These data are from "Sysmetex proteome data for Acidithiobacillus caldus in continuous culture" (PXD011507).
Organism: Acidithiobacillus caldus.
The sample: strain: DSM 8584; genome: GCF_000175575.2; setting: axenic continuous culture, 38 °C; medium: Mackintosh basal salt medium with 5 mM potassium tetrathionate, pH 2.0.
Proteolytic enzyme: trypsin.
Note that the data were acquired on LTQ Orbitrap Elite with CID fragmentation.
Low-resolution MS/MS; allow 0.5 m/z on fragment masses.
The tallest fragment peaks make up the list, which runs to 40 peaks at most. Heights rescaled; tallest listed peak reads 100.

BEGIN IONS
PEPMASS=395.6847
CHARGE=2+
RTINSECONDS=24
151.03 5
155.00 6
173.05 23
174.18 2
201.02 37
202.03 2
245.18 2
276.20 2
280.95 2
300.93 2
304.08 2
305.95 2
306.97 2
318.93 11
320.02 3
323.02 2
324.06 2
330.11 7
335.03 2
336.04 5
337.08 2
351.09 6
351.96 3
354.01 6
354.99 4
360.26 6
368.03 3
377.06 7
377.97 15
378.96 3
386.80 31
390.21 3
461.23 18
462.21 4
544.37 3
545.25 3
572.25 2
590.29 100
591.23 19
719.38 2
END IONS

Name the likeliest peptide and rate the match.
AEEANEK (99%)

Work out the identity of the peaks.
* 173.05 = a2
* 201.02 = b2
* 276.20 = y2
* 330.11 = b3
* 360.26 = y6++
* 386.80 = prec-H2O++
* 390.21 = y3
* 461.23 = y4
* 462.21 = y4 13C
* 572.25 = y5-H2O
* 590.29 = y5
* 591.23 = y5 13C
* 719.38 = y6

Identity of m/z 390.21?
m/z 390.21 is due to y3, that is, the last 3 residues (NEK), charge 1+.